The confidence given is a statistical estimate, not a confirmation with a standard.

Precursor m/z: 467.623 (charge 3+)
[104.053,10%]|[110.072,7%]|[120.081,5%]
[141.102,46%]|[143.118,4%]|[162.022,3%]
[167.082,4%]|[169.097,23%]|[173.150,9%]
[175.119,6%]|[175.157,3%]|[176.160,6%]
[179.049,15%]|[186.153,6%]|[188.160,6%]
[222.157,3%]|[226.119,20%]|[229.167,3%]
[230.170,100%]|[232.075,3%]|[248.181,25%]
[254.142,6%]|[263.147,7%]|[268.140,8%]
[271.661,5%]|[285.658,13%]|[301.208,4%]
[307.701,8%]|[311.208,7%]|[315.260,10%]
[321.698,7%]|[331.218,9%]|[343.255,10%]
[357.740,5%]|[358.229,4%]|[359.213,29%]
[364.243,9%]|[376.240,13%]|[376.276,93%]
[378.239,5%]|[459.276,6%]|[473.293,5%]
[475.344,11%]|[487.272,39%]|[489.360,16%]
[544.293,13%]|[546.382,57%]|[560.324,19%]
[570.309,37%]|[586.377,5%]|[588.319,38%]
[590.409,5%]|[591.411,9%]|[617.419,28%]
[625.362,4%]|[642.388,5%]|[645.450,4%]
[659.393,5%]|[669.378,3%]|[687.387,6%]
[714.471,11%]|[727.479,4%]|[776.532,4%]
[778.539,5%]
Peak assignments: 230.170 is tag ion; 376.276 is y1; 546.382 is y3; 141.102 is internal PA-CO; 487.272 is b2; 588.319 is b3; 570.309 is b3-H2O; 359.213 is b1; 617.419 is y4; 169.097 is internal PA; 226.119 is internal PAG; 560.324 is a3; 489.360 is y2; 714.471 is y5; 331.218 is a1; 687.387 is b4; 459.276 is a2; 659.393 is a4; 357.740 is y5++; 669.378 is b4-H2O
Proposed peptide: [TMT6plex]-EQTVPAGLK[TMT6plex]
Estimated probability: 99%
Runners-up: none
PTMs: a TMT 6/10/11-plex tag on the N-terminus and a TMT 6/10/11-plex tag on K9
Share of listed intensity explained: 66%
Bond coverage: 8 of 8
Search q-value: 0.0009
Source protein: Cytochrome f (petA, Q4G3D7)
Residues: 231-239
Observed mass: 1399.847 Da

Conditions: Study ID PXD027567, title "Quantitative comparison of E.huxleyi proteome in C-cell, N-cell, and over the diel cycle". The material is from Emiliania huxleyi. For digestion, trypsin was used. Acquisition details: instrument Q Exactive HF, fragmentation HCD.